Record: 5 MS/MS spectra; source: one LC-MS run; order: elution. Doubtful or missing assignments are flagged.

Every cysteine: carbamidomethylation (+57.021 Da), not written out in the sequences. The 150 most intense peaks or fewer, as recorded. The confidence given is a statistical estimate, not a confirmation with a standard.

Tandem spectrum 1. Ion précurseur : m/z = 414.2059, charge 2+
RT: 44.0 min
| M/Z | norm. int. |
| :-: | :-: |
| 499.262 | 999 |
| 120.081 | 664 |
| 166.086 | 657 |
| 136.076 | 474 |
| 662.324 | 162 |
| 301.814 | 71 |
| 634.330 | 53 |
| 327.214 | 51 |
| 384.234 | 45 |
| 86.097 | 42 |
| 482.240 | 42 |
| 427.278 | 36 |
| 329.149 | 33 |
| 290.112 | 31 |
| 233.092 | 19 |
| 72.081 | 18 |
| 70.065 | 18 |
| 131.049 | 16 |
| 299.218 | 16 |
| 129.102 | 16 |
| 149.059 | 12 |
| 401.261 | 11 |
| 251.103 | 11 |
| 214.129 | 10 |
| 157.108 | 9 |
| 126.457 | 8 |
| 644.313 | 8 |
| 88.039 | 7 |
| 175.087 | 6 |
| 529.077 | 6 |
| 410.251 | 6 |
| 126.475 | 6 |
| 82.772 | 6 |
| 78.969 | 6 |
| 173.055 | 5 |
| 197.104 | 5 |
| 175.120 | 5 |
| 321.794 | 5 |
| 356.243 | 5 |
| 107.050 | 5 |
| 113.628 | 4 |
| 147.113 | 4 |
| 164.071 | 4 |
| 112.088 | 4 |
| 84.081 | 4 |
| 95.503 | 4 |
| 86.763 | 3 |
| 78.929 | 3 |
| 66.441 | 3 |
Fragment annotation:
m/z 166.09: y1 +F
m/z 329.15: y2 +Y
m/z 214.13: b2 +RG
m/z 327.21: b3 +L
m/z 384.23: b4 +G
m/z 499.26: b5 +D
m/z 662.32: b6 +Y
m/z 197.10: b2-NH3
m/z 482.24: b5-NH3
m/z 644.31: b6-H2O
m/z 299.22: a3
m/z 356.24: a4
m/z 634.33: a6
m/z 173.06: int GD
m/z 86.10: imm. L/I
m/z 88.04: imm. D
m/z 112.09: imm. R-NH3
m/z 120.08: imm. F
m/z 136.08: imm. Y
Putative peptide: RGLGDYF
Probability: 95%
Molecular formula: C38H54N10O11
Calculated monoisotopic mass: 826.3974 Da
Matched intensity: 90%
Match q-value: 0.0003
From protein: Serine/threonine-protein phosphatase (SMACR_08534, A0A8S8ZI02)

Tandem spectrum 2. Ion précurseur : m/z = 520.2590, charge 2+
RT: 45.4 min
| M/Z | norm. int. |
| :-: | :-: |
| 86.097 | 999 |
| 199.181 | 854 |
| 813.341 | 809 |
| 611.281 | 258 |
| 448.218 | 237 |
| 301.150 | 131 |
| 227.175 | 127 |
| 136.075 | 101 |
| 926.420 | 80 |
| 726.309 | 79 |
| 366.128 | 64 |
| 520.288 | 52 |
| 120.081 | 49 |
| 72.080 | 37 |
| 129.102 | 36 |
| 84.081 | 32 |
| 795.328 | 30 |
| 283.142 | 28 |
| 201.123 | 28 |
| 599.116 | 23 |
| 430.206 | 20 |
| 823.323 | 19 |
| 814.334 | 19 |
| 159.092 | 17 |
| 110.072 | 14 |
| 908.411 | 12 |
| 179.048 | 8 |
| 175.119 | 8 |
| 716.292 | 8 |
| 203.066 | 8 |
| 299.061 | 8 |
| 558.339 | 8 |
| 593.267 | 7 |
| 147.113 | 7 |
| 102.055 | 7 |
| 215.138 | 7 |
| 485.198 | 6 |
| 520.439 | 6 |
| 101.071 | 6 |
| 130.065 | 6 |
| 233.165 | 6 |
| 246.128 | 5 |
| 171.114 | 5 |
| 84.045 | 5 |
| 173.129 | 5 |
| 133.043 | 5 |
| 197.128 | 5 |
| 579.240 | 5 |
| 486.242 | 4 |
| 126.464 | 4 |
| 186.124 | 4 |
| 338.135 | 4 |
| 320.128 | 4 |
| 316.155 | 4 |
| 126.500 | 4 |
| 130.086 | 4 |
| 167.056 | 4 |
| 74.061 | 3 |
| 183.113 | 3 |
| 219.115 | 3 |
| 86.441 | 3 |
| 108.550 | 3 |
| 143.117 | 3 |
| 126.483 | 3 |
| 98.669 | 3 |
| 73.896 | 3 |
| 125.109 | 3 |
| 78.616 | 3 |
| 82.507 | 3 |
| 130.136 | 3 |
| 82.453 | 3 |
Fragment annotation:
m/z 147.11: y1 +K
m/z 301.15: y3 +N[Ammonia-loss]G
m/z 448.22: y4 +F
m/z 611.28: y5 +Y
m/z 726.31: y6 +D
m/z 813.34: y7 +S
m/z 926.42: y8 +I
m/z 227.18: b2 +LI
m/z 129.10: y1-H2O
m/z 130.09: y1-NH3
m/z 186.12: y2-H2O
m/z 283.14: y3-H2O
m/z 430.21: y4-H2O
m/z 795.33: y7-H2O
m/z 908.41: y8-H2O
m/z 199.18: a2
m/z 173.13: int IS-CO
m/z 183.11: int IS-H2O
m/z 201.12: int IS
m/z 203.07: int SD
m/z 366.13: int SDY
m/z 84.08: imm. K-NH3
m/z 86.10: imm. L/I
m/z 120.08: imm. F
m/z 136.08: imm. Y
Putative peptide: LISDYFN[Ammonia-loss]GK
Probability: 75%
Other candidates: none of these (25%)

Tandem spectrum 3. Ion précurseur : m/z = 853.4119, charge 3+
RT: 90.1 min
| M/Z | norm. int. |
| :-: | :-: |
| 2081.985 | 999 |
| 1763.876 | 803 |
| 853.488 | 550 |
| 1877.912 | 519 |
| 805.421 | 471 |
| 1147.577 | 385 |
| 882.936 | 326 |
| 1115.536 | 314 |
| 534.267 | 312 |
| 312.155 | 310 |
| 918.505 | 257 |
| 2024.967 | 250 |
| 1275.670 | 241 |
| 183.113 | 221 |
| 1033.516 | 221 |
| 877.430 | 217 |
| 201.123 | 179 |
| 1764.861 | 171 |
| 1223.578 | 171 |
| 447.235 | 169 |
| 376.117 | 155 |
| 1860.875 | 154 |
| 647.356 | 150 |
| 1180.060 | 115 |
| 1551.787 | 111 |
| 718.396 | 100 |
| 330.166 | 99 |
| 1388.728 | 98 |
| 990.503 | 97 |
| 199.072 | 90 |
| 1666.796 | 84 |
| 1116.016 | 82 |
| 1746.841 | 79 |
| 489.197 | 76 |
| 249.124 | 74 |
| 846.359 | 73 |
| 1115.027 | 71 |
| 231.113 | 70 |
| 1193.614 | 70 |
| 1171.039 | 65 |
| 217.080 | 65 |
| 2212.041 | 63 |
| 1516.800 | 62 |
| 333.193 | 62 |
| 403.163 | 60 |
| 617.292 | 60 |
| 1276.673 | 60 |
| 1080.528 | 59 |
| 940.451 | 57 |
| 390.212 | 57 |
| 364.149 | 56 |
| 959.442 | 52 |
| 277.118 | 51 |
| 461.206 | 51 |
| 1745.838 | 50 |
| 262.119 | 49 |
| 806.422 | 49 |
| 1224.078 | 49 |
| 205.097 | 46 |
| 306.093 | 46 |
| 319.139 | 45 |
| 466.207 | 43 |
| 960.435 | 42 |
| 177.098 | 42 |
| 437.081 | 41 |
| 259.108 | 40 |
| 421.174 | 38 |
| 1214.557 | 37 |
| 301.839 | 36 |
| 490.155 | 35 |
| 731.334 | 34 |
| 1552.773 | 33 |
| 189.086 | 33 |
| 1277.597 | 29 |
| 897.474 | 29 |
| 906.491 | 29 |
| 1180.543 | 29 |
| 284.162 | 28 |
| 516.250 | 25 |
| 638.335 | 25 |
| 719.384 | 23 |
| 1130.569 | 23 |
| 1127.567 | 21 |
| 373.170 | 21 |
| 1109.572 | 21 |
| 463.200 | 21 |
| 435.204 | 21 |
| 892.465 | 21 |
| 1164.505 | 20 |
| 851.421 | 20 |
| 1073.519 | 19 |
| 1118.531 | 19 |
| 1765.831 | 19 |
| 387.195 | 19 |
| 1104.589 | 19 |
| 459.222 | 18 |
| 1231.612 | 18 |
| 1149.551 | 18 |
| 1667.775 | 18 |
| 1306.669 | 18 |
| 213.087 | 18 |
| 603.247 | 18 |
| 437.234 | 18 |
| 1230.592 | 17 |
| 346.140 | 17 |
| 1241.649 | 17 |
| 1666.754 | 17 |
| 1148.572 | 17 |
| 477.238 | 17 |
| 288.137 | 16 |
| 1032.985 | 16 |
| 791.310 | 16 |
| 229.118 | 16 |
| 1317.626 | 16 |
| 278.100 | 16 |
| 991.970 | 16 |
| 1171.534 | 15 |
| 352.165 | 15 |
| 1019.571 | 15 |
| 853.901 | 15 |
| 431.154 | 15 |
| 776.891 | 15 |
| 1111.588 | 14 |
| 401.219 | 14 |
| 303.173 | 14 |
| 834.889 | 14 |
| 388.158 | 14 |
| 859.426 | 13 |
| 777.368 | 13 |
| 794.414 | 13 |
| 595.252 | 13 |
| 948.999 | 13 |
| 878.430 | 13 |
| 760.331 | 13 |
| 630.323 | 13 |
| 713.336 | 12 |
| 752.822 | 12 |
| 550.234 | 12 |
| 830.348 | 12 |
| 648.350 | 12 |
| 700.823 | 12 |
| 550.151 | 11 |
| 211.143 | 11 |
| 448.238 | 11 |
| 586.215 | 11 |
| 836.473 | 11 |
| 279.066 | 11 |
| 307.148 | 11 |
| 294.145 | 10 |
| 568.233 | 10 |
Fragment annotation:
m/z 333.19: y2 +WK
m/z 390.21: y3 +G
m/z 447.24: y4 +G
m/z 534.27: y5 +S
m/z 647.36: y6 +L
m/z 718.40: y7 +A
m/z 805.42: y8 +S
m/z 918.51: y9 +I
m/z 1033.52: y10 +D
m/z 1147.58: y11 +N
m/z 1275.67: y12 +K
m/z 638.34: y12²⁺
m/z 1388.73: y13 +I
m/z 1551.79: y14 +M[Dioxidation]
m/z 1666.80: y15 +D
m/z 1763.88: y16 +P
m/z 1877.91: y17 +N
m/z 2081.99: y19 +GF
m/z 1115.03: y20²⁺ +F
m/z 201.12: b2 +LS
m/z 330.17: b3 +E
m/z 477.24: b4 +F
m/z 2024.97: b18
m/z 630.32: y6-NH3
m/z 1130.57: y11-NH3
m/z 1745.84: y16-H2O
m/z 1746.84: y16-NH3
m/z 1860.88: y17-NH3
m/z 1032.99: y19-NH3²⁺
m/z 2212.04: y20-NH3
m/z 1171.04: y21-NH3²⁺
m/z 1214.56: y22-NH3²⁺
m/z 183.11: b2-H2O
m/z 312.16: b3-H2O
m/z 459.22: b4-H2O
m/z 516.25: b5-H2O
m/z 777.37: b7-H2O
m/z 189.09: int SE-CO
m/z 199.07: int SE-H2O
m/z 205.10: int FG
m/z 213.09: int PD
m/z 217.08: int SE
m/z 229.12: int DI
m/z 249.12: int EF-CO
m/z 259.11: int EF-H2O
m/z 262.12: int FN
m/z 277.12: int EF
m/z 279.07: int DM[Dioxidation]
m/z 319.14: int GFN
m/z 346.14: int SEF-H2O
m/z 352.17: int FGF
m/z 364.15: int SEF
m/z 376.12: int PDM[Dioxidation]
m/z 421.17: int SEFG
m/z 466.21: int FGFN
m/z 731.33: int PDM[Dioxidation]IKN
m/z 448.24: y4 13C
m/z 806.42: y8 13C
m/z 1148.57: y11 13C
m/z 1171.53: y21-NH3²⁺ 13C
m/z 1276.67: y12 13C
Putative peptide: LSEFGFNPDM[Dioxidation]IKNDISALSGGWK
Probability: 85%
Other candidates: none of these (15%)
Molecular formula: C114H172N28O37S
Calculated monoisotopic mass: 2557.2159 Da
Matched intensity: 66%
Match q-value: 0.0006
From protein: Elongation factor 3 (SMACR_03040, A0A8S8ZNZ7)

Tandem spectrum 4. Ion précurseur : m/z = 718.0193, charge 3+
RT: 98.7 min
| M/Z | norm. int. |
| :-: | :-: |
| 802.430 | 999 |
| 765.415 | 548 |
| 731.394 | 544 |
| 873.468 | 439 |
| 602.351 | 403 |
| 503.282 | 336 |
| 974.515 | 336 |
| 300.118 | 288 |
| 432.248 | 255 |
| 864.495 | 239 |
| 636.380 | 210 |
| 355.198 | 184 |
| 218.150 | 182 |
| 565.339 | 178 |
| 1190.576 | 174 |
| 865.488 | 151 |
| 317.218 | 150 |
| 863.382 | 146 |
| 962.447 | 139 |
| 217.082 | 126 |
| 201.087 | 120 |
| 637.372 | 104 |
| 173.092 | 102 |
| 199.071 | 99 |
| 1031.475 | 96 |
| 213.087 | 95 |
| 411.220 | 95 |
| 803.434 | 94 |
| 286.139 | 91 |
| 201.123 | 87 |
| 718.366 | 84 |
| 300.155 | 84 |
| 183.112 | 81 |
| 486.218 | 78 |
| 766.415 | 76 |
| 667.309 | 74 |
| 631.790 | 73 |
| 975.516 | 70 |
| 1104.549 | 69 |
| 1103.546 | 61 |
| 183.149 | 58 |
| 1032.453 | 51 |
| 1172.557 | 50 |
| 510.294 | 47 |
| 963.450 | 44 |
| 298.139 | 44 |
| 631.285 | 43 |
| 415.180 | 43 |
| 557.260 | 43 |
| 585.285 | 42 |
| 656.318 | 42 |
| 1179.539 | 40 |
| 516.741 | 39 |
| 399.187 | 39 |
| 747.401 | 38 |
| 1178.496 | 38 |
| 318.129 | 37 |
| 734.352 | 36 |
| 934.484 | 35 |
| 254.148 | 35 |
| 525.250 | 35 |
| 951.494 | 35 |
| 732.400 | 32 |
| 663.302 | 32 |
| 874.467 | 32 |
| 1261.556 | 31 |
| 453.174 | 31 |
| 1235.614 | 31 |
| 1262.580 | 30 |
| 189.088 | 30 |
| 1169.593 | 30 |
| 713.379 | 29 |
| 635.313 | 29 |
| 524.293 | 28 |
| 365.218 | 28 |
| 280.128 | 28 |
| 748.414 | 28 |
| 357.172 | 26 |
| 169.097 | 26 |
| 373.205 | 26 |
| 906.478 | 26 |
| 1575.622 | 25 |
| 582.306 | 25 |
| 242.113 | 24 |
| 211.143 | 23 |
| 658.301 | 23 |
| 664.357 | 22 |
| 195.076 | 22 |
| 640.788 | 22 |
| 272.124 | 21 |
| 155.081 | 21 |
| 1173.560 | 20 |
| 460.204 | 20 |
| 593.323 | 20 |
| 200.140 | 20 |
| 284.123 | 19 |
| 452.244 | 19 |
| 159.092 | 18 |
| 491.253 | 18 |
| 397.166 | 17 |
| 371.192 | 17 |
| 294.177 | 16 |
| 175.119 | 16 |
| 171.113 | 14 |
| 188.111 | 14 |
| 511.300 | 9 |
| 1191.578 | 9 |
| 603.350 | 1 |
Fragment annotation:
m/z 218.15: y2 +AK
m/z 317.22: y3 +V
m/z 432.25: y4 +D
m/z 503.28: y5 +A
m/z 602.35: y6 +V
m/z 731.39: y7 +E
m/z 802.43: y8 +A
m/z 873.47: y9 +A
m/z 974.52: y10 +T
m/z 201.12: b2 +LS
m/z 453.17: b4 +AT[Phospho]
m/z 734.35: b7 +PIA
m/z 863.38: b8 +E
m/z 200.14: y2-H2O
m/z 713.38: y7-H2O
m/z 183.11: b2-H2O
m/z 254.15: b3-H2O
m/z 355.20: b4-H3PO4
m/z 565.34: b6-H3PO4
m/z 765.42: b8-H3PO4
m/z 1031.48: b10-H2O
m/z 155.08: int TA-H2O
m/z 171.11: int VA
m/z 173.09: int TA
m/z 183.15: int PI-CO
m/z 189.09: int SE-CO
m/z 199.07: int SE-H2O
m/z 201.09: int AE
m/z 211.14: int PI
m/z 217.08: int SE
m/z 272.12: int AAE
m/z 286.14: int VAD
m/z 300.12: int SET-H2O
m/z 300.16: int AEV
m/z 318.13: int SET
m/z 371.19: int AAEV
m/z 415.18: int EVAD
m/z 510.29: int PIAEV
m/z 511.30: int PIAEV 13C
m/z 603.35: y6 13C
m/z 732.40: y7 13C
m/z 766.42: b8-H3PO4 13C
m/z 803.43: y8 13C
m/z 874.47: y9 13C
m/z 975.52: y10 13C
Putative peptide: LSAT[Phospho]PIAEVSETAAEVADVAK
Probability: 75%
Other candidates: LS[Phospho]ATPIAEVSETAAEVADVAK (20%)
From protein: AMP-activated protein kinase glycogen-binding domain-containing protein (SMACR_07073, A0A8S8ZLW7)

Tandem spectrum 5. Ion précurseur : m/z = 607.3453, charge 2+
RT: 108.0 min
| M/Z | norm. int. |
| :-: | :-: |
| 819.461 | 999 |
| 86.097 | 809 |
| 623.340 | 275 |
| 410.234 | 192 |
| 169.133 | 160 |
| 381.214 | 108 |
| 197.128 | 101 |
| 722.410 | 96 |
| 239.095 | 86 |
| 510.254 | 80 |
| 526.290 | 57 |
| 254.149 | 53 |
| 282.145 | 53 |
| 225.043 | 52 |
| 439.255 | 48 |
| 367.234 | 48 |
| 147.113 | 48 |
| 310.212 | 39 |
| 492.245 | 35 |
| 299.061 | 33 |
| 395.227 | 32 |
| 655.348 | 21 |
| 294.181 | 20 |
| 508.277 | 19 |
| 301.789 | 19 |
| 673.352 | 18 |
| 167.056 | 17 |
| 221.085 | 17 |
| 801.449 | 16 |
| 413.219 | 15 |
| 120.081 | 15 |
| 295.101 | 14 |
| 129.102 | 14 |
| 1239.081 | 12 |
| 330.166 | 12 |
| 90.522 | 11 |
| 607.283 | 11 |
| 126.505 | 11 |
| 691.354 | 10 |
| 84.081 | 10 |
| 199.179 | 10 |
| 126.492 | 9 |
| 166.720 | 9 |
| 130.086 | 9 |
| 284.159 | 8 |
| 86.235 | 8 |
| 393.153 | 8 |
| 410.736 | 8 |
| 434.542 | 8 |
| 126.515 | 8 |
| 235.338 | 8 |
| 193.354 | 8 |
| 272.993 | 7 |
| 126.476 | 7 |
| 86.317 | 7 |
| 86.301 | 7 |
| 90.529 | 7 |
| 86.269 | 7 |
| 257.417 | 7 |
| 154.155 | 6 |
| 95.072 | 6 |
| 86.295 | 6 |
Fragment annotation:
m/z 147.11: y1 +K
m/z 395.23: y3 +FT
m/z 510.25: y4 +D
m/z 623.34: y5 +I
m/z 819.46: b7
m/z 410.23: b7²⁺
m/z 129.10: y1-H2O
m/z 130.09: y1-NH3
m/z 492.25: y4-H2O
m/z 801.45: b7-H2O
m/z 84.08: imm. K-NH3
m/z 86.10: imm. L/I
m/z 120.08: imm. F
m/z 410.74: b7²⁺ 13C
Putative peptide: LFTTKIDFTK
Probability: 55%
Other candidates: none of these (45%)

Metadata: The sample was prepared from Sordaria macrospora. Digested with trypsin.